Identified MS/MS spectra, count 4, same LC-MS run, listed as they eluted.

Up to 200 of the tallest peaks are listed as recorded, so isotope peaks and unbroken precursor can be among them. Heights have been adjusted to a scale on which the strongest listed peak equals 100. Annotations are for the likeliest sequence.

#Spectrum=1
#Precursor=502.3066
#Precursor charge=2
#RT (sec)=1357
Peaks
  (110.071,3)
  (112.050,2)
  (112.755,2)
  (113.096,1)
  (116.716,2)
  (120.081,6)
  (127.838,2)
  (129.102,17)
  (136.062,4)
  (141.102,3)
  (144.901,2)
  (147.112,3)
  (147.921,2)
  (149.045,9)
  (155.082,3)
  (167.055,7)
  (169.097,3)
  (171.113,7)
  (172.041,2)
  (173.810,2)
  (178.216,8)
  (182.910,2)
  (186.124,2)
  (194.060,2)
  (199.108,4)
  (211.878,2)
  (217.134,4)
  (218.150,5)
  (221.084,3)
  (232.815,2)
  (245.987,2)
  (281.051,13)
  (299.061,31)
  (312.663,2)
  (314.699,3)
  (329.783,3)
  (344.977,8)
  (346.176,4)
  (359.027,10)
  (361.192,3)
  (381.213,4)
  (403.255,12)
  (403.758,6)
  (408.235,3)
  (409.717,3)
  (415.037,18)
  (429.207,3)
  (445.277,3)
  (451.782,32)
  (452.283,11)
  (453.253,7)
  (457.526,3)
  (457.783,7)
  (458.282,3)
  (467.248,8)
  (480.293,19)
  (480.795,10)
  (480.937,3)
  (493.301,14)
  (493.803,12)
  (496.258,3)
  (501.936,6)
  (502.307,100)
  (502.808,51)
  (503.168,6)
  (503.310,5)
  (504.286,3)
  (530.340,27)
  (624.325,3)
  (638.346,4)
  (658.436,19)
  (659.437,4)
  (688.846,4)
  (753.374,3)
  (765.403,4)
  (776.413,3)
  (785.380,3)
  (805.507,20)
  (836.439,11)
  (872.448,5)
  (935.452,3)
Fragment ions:
m/z 218.150: y_2
m/z 530.340: y_5
m/z 658.436: y_6
m/z 805.507: y_7
m/z 403.255: y_7++
m/z 451.782: y_8++
m/z 199.108: b_2
m/z 346.176: b_3
m/z 457.783: b_8++
m/z 171.113: a_2
m/z 493.301: p-H2O++
m/z 502.307: p++
m/z 120.081: imm(F)
m/z 403.758: y_7++ isotope
m/z 452.283: y_8++ isotope
m/z 458.282: b_8++ isotope
m/z 493.803: p-H2O++ isotope
m/z 502.808: p++ isotope
m/z 503.310: p++ 2nd isotope
m/z 659.437: y_6 isotope
Best hit: TPFKGVRKA
Conf.: 0.99
Alternatives: none close
Formula: C46H78N14O11; Taxon: Homo sapiens

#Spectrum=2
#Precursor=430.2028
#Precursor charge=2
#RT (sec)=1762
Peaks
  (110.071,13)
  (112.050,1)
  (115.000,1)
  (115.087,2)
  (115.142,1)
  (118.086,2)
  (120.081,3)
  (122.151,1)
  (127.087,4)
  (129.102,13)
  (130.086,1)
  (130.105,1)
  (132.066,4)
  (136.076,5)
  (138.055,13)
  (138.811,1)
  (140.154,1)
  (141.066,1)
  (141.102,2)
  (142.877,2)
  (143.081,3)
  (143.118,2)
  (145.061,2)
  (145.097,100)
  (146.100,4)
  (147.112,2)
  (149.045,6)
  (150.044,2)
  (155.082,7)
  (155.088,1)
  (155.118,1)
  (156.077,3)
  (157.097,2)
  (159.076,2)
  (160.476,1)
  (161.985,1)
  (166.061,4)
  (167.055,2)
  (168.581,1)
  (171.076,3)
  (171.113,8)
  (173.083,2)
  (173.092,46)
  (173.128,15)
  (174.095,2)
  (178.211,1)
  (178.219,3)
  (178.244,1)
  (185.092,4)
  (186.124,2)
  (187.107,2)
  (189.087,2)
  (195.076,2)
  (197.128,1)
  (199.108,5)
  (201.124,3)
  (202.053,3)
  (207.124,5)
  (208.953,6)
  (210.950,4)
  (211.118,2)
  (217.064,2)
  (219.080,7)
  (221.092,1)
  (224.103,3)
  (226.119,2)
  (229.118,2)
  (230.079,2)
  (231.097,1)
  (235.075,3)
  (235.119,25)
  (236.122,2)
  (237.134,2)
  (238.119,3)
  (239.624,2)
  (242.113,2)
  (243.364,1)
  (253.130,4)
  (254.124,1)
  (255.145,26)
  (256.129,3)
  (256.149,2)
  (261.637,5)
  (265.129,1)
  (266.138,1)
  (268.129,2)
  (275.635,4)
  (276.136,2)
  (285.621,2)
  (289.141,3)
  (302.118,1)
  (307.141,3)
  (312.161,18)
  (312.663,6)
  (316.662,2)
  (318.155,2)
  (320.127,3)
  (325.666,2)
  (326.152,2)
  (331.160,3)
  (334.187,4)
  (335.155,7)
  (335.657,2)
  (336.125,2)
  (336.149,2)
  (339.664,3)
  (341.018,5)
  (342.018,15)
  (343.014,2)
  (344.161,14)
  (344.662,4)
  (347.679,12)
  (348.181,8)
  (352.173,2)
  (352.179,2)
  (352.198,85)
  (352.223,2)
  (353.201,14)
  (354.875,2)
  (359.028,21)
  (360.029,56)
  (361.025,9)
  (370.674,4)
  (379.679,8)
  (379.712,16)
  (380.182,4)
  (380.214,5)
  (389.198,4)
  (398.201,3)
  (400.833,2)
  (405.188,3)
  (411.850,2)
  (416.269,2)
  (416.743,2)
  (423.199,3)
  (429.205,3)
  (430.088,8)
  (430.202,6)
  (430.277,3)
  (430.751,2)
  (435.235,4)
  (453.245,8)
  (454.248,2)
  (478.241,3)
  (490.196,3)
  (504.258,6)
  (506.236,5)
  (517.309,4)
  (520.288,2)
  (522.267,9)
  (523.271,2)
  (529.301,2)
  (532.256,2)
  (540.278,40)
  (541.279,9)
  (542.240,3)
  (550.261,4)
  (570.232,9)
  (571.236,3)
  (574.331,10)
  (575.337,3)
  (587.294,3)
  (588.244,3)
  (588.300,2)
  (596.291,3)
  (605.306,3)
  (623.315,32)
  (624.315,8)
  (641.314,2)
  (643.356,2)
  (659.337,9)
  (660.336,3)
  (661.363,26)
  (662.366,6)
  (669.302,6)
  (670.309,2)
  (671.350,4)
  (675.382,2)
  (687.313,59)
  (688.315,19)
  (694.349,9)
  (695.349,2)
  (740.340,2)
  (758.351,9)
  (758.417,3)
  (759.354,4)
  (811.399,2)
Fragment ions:
m/z 118.086: y_1
m/z 255.145: y_2
m/z 352.198: y_3
m/z 453.245: y_4
m/z 540.278: y_5
m/z 687.313: y_6
m/z 344.161: y_6++
m/z 758.351: y_7
m/z 379.679: y_7++
m/z 173.092: b_2
m/z 320.127: b_3
m/z 237.134: y_2-H2O
m/z 334.187: y_3-H2O
m/z 435.235: y_4-H2O
m/z 522.267: y_5-H2O
m/z 261.637: y_5-H2O++
m/z 623.315: y_6-CH4SO
m/z 669.302: y_6-H2O
m/z 312.161: y_6-CH4SO++
m/z 335.155: y_6-H2O++
m/z 694.349: y_7-CH4SO
m/z 740.340: y_7-H2O
m/z 347.679: y_7-CH4SO++
m/z 370.674: y_7-H2O++
m/z 155.082: b_2-H2O
m/z 256.129: b_3-CH4SO
m/z 302.118: b_3-H2O
m/z 490.196: b_5-H2O
m/z 145.097: a_2
m/z 398.201: p-CH4SO++
m/z 430.202: p++
m/z 171.076: internal ST-H2O
m/z 171.113: internal TP-CO
m/z 189.087: internal ST
m/z 199.108: internal TP
m/z 207.124: internal PH-CO
m/z 217.064: internal M[Oxidation]S-H2O
m/z 219.080: internal AM[Oxidation]
m/z 235.075: internal M[Oxidation]S
m/z 235.119: internal PH
m/z 336.125: internal M[Oxidation]ST
m/z 423.199: internal STPH
m/z 110.071: imm(H)
m/z 146.100: a_2 isotope
m/z 174.095: b_2 isotope
m/z 236.122: internal PH isotope
m/z 256.149: y_2 isotope
m/z 312.663: y_6-CH4SO++ isotope
m/z 335.657: y_6-H2O++ isotope
m/z 344.662: y_6++ isotope
m/z 348.181: y_7-CH4SO++ isotope
m/z 353.201: y_3 isotope
m/z 380.182: y_7++ isotope
m/z 454.248: y_4 isotope
m/z 523.271: y_5-H2O isotope
m/z 541.279: y_5 isotope
m/z 624.315: y_6-CH4SO isotope
m/z 670.309: y_6-H2O isotope
m/z 688.315: y_6 isotope
m/z 695.349: y_7-CH4SO isotope
m/z 759.354: y_7 isotope
Best hit: TAM[Oxidation]STPHV
Conf.: 0.99
Alternatives: none close
Formula: C35H58N10O13S; Taxon: Homo sapiens

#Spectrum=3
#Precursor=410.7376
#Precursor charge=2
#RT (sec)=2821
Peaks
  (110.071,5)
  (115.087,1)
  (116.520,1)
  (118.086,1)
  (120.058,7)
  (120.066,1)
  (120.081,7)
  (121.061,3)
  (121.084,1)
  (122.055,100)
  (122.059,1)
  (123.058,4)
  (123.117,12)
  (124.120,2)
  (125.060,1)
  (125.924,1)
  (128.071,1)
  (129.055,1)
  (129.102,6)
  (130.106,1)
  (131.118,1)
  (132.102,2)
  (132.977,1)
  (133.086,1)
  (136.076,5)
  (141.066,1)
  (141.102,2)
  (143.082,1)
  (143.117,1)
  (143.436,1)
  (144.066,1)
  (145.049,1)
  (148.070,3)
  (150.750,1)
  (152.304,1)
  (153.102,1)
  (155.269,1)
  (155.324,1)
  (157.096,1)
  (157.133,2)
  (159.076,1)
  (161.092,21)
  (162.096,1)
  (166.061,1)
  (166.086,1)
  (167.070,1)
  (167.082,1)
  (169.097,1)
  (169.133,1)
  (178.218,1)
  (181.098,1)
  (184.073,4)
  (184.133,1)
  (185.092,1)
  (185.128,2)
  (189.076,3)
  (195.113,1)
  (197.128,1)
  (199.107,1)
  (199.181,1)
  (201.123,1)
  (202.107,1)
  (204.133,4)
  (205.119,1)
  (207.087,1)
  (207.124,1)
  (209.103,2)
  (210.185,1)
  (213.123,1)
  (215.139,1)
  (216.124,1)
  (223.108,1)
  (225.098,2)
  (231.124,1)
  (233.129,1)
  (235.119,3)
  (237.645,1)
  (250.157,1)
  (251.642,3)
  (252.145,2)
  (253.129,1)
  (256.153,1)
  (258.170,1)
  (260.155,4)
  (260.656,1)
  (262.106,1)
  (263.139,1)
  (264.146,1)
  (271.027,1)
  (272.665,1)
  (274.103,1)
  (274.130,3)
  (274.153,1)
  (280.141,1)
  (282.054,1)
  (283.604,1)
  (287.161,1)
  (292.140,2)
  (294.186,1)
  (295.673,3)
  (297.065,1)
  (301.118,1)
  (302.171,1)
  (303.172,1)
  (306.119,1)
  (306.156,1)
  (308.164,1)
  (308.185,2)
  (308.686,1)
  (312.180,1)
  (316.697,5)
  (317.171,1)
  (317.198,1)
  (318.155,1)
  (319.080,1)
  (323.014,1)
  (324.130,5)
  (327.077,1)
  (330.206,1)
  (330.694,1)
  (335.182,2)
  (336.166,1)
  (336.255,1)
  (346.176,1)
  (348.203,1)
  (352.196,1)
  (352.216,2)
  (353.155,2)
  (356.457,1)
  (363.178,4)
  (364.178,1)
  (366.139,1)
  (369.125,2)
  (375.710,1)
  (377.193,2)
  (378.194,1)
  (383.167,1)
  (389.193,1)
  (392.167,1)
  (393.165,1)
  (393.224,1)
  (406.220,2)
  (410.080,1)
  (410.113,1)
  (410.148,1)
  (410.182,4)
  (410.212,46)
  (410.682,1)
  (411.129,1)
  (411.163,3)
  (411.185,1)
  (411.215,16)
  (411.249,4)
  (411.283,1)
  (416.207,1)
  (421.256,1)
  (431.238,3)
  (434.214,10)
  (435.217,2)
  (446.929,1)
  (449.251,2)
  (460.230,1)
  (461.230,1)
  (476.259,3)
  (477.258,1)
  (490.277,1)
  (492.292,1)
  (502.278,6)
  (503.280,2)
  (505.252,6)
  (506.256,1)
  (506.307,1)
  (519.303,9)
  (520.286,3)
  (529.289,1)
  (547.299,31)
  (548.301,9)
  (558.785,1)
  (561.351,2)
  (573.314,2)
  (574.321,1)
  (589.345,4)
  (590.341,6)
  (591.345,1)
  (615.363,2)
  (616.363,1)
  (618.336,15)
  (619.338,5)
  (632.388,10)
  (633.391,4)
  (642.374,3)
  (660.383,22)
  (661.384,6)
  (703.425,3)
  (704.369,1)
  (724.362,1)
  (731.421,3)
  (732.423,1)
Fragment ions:
m/z 161.092: y_2
m/z 292.140: b_3
m/z 363.178: b_4
m/z 434.214: b_5
m/z 547.299: b_6
m/z 274.153: b_6++
m/z 660.383: b_7
m/z 330.694: b_7++
m/z 731.421: b_8
m/z 143.082: y_2-H2O
m/z 274.130: b_3-H2O
m/z 416.207: b_5-H2O
m/z 529.289: b_6-H2O
m/z 642.374: b_7-H2O
m/z 264.146: a_3
m/z 335.182: a_4
m/z 406.220: a_5
m/z 519.303: a_6
m/z 632.388: a_7
m/z 703.425: a_8
m/z 280.141: internal HAA
m/z 306.156: internal PHA
m/z 377.193: internal PHAA
m/z 393.224: internal HAAL
m/z 490.277: internal PHAAL
m/z 110.071: imm(H)
m/z 162.096: y_2 isotope
m/z 364.178: b_4 isotope
m/z 378.194: internal PHAA isotope
m/z 435.217: b_5 isotope
m/z 548.301: b_6 isotope
m/z 633.391: a_7 isotope
m/z 661.384: b_7 isotope
m/z 732.423: b_8 isotope
Best hit: GPHAALLAA
Conf.: 0.99
Alternatives: none close
Formula: C37H61N11O10; Taxon: Homo sapiens

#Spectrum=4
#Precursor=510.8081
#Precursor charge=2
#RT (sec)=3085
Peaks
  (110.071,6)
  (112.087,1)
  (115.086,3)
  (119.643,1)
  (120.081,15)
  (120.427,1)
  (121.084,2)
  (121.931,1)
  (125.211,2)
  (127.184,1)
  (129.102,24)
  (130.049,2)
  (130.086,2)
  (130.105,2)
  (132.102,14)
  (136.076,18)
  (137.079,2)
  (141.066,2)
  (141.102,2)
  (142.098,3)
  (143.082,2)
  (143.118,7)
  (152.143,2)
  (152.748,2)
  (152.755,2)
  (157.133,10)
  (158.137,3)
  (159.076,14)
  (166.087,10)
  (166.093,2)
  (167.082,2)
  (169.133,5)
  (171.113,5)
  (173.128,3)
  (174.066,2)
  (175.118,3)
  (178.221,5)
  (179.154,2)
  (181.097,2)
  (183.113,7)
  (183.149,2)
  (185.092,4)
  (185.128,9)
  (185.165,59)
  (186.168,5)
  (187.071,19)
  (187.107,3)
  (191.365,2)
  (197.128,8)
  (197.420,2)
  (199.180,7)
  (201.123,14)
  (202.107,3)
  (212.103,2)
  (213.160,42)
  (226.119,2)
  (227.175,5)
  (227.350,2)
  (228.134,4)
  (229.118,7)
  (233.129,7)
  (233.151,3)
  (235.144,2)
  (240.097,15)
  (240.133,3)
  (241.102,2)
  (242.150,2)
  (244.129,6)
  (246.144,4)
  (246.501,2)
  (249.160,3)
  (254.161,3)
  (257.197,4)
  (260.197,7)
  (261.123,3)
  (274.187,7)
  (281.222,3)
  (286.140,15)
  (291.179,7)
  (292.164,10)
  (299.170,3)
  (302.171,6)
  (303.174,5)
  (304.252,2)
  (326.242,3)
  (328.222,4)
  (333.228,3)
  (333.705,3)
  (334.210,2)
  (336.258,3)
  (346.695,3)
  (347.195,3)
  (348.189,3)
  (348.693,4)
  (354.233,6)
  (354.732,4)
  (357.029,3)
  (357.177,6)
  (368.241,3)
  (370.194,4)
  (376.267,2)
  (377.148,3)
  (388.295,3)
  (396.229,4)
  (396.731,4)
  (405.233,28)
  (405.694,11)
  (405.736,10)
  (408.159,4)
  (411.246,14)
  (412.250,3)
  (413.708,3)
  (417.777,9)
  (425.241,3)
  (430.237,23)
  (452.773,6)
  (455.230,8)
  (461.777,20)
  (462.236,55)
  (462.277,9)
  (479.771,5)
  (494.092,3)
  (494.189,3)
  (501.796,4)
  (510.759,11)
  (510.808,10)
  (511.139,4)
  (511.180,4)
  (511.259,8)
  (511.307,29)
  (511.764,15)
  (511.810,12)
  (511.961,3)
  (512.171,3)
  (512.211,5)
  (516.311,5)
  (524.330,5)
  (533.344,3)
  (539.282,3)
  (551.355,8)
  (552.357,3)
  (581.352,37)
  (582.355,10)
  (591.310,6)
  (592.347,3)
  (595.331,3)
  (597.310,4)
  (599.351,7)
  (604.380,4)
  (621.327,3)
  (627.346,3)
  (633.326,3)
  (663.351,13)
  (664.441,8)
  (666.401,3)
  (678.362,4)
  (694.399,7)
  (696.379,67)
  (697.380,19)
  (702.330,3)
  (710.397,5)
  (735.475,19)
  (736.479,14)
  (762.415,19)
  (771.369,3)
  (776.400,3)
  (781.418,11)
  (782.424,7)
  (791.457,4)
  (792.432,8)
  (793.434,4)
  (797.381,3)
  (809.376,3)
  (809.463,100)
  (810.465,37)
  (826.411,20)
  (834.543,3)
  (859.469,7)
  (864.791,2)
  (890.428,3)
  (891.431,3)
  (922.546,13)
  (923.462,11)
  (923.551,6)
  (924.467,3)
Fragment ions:
m/z 132.102: y_1
m/z 260.197: y_2
m/z 388.295: y_3
m/z 551.355: y_4
m/z 664.441: y_5
m/z 735.475: y_6
m/z 368.241: y_6++
m/z 834.543: y_7
m/z 417.777: y_7++
m/z 187.071: b_2
m/z 286.140: b_3
m/z 357.177: b_4
m/z 633.326: b_6
m/z 533.344: y_4-H2O
m/z 159.076: a_2
m/z 510.808: p++
m/z 136.076: imm(Y)
m/z 137.079: imm(Y) isotope
m/z 552.357: y_4 isotope
m/z 736.479: y_6 isotope
Best hit: DAVALYKKI
Conf.: 0.90
Alternatives: none close
Formula: C48H81N11O13; Taxon: Homo sapiens
Looks chimeric with: VLLDGIHRV, charge 2, m/z 511.31; its peaks: b_2 213.160, y_2 274.187, b_3 326.242, y_3 411.246, y_4 524.330, y_5 581.352, y_6 696.379, y_7 809.463, y_8 922.546

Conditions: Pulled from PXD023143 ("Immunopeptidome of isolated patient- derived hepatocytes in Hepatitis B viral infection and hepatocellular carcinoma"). Organism: Homo sapiens. Conditions of this sample: extract: HLA-I bound peptides (immunoprecipitation). Data were acquired on peptides that had not been treated with a protease. Mass spectrometer Orbitrap Fusion Lumos, fragmentation HCD.